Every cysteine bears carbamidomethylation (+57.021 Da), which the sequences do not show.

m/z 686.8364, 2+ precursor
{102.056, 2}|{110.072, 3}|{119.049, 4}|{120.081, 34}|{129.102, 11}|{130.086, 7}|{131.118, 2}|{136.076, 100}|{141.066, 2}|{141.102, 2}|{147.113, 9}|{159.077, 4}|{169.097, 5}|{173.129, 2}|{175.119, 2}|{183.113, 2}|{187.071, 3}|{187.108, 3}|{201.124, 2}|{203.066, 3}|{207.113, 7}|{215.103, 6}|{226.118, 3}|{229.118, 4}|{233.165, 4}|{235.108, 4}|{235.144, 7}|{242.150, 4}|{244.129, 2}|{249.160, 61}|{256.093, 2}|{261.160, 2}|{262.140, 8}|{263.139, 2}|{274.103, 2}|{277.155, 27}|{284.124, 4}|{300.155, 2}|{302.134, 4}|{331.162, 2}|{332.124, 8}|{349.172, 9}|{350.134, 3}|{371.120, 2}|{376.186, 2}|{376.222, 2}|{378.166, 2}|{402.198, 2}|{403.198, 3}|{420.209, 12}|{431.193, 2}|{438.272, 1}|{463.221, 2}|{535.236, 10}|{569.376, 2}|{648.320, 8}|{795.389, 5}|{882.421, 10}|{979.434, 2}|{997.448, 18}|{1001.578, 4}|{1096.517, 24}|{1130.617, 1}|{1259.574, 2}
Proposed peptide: LYVDSFIDASDK
Assignment confidence: 99%
Lower-ranked matches: nothing close
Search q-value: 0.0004
Protein match: phosphoglucomutase (alpha-D-glucose-1,6-bisphosphate-dependent) (Bm13746, A0A1I9G399)
Residues: 539-550
Observed mass: 1371.658 Da
Peak assignments:
{102.056, 2} unknown|{110.072, 3} unknown|{119.049, 4} unknown|{120.081, 34} immonium F|{129.102, 11} y1-H2O|{130.086, 7} y1-NH3|{131.118, 2} unknown|{136.076, 100} immonium Y|{141.066, 2} int. AS-H2O|{141.102, 2} unknown|{147.113, 9} y1|{159.077, 4} int. AS|{169.097, 5} unknown|{173.129, 2} unknown|{175.119, 2} unknown|{183.113, 2} unknown|{187.071, 3} int. DA|{187.108, 3} int. VD-CO|{201.124, 2} int. ID-CO|{203.066, 3} int. DS|{207.113, 7} int. SF-CO|{215.103, 6} int. VD|{226.118, 3} unknown|{229.118, 4} int. ID|{233.165, 4} int. FI-CO|{235.108, 4} int. SF|{235.144, 7} int. YV-CO|{242.150, 4} unknown|{244.129, 2} y2-H2O|{249.160, 61} a2|{256.093, 2} int. DAS-H2O|{261.160, 2} int. FI|{262.140, 8} y2|{263.139, 2} int. YV|{274.103, 2} int. DAS|{277.155, 27} b2|{284.124, 4} int. VDS-H2O|{300.155, 2} int. IDA|{302.134, 4} int. VDS|{331.162, 2} y3-H2O|{332.124, 8} int. DSF-H2O|{349.172, 9} y3|{350.134, 3} int. DSF|{371.120, 2} unknown|{376.186, 2} int. FID|{376.222, 2} b3|{378.166, 2} int. YVD|{402.198, 2} y4-H2O|{403.198, 3} unknown|{420.209, 12} y4|{431.193, 2} unknown|{438.272, 1} unknown|{463.221, 2} int. DSFI|{535.236, 10} y5|{569.376, 2} unknown|{648.320, 8} y6|{795.389, 5} y7|{882.421, 10} y8|{979.434, 2} y9-H2O|{997.448, 18} y9|{1001.578, 4} unknown|{1096.517, 24} y10|{1130.617, 1} unknown|{1259.574, 2} y11

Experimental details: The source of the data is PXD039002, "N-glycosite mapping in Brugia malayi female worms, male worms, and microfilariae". The sample was sourced from Brugia malayi. The proteins were cleaved with trypsin. Instrument used: Q Exactive. Fragmentation used: HCD.